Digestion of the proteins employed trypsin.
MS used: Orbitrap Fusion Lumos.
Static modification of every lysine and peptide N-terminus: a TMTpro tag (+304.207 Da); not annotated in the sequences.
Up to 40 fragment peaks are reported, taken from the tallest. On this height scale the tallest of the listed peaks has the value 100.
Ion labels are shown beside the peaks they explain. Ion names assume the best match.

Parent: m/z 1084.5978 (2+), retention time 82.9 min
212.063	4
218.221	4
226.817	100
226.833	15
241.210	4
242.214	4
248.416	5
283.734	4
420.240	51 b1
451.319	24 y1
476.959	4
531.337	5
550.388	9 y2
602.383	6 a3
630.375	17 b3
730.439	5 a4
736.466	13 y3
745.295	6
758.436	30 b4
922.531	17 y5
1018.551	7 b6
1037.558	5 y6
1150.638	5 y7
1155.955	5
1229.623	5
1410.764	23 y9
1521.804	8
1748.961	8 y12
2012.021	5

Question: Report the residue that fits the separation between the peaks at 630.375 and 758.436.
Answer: The gap is 128.061, which matches glutamine (Q), residue mass 128.059.

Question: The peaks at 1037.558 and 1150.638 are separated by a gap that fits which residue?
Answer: For a gap of 113.080, the match is leucine or isoleucine (L/I), with residue mass 113.084.

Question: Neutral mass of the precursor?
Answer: Result 2167.181 Da; calc: (m/z − 1.00728) × 2.

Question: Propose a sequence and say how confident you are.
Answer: DPIQPYIDGEWVK
Match confidence: firm, 99%

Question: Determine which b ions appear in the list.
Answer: b1, b3, b4 and b6.